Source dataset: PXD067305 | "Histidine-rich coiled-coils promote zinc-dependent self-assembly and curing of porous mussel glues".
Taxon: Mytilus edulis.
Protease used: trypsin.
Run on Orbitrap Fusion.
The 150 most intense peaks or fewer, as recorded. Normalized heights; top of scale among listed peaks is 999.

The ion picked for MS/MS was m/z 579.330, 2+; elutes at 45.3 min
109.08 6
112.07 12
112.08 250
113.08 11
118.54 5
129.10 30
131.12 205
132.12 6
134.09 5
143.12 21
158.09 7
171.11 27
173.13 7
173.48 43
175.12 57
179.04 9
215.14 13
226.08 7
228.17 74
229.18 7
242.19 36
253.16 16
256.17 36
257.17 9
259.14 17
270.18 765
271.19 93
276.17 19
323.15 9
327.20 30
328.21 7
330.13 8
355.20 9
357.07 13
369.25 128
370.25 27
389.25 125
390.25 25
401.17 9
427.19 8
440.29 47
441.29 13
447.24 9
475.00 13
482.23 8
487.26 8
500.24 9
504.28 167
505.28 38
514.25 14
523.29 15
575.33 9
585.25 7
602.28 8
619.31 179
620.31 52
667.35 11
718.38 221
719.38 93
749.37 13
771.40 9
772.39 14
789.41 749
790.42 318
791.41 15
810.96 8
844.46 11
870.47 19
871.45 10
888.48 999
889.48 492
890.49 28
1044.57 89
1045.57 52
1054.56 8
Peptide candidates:
  LK(fo)VAVDDLTR	strong
PTMs: formylation on K2
Molecular formula: C50H88N14O17
Calculated mass: 1156.6452 Da
Bonds covered: 9 of 9
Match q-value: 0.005
Protein: Paramyosin (MEDL_24660, A0A8S3RM96)
Protein positions: 185-194
Taxon: Mytilus edulis
Neutral mass: 1156.645 Da
Order not fixed by the main ion series: none
Assignments:
| m/z | ion |
|---|---|
| 175.12 | y1 |
| 276.17 | y2 |
| 389.25 | y3 |
| 504.28 | y4 |
| 619.31 | y5 |
| 718.38 | y6 |
| 789.41 | y7 |
| 888.48 | y8 |
| 1044.57 | y9 |
| 270.18 | b2 |
| 369.25 | b3 |
| 440.29 | b4 |
| 158.09 | y1-NH3 |
| 259.14 | y2-NH3 |
| 602.28 | y5-NH3 |
| 771.40 | y7-H2O |
| 772.39 | y7-NH3 |
| 870.47 | y8-H2O |
| 253.16 | b2-NH3 |
| 242.19 | a2 |
| 143.12 | int VA-CO |
| 171.11 | int VA |
| 215.14 | int LT |
| 228.17 | int K(fo)V-CO |
| 256.17 | int K(fo)V |
| 327.20 | int K(fo)VA |
| 330.13 | int VDD |
| 401.17 | int AVDD |
| 229.18 | int K(fo)V-CO M+1 |
| 257.17 | int K(fo)V M+1 |
| 271.19 | b2 M+1 |
| 328.21 | int K(fo)VA M+1 |
| 370.25 | b3 M+1 |
| 390.25 | y3 M+1 |
| 505.28 | y4 M+1 |
| 620.31 | y5 M+1 |
| 719.38 | y6 M+1 |
| 790.42 | y7 M+1 |
| 791.41 | y7 M+2 |
| 889.48 | y8 M+1 |
| 890.49 | y8 M+2 |
| 1045.57 | y9 M+1 |